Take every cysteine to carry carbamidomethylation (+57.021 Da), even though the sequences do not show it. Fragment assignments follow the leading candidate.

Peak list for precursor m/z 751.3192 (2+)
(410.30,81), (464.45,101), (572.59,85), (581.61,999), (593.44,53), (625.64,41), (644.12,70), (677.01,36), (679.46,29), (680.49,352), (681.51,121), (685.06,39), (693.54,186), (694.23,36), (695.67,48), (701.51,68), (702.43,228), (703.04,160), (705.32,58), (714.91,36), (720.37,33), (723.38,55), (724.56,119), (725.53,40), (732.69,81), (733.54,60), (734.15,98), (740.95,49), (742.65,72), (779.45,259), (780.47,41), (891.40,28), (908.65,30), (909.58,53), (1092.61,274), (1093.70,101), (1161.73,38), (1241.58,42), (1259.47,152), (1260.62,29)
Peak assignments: y4 (464.45) | y5 (593.44) | y6 (680.49) | y7 (779.45) | y8 (908.65) | y10 (1092.61) | y11 (1259.47) | b3 (410.30) | b6 (723.38) | b8 (909.58) | y11-H3PO4 (1161.73) | y11-H2O (1241.58) | y11-H3PO4++ (581.61) | b6-H2O (705.32) | b7-H3PO4 (724.56) | parent-H3PO4++ (702.43) | parent-H2O++ (742.65) | y6 M+1 (681.51) | b7-H3PO4 M+1 (725.53) | y7 M+1 (780.47) | y10 M+1 (1093.70) | y11 M+1 (1260.62)
Suggested sequence: LES[Phospho]PSEVSEETSK - very high
Modifications: phosphorylation on S3; Elemental formula: C58H97N14O30P; Error: +0.4 ppm; Cleavages seen: 7 of 12; Observed mass: 1500.624 Da

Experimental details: The sample originates from Arabidopsis thaliana. The measurements were made on LTQ Orbitrap. Fragment m/z values are accurate only to about 0.5.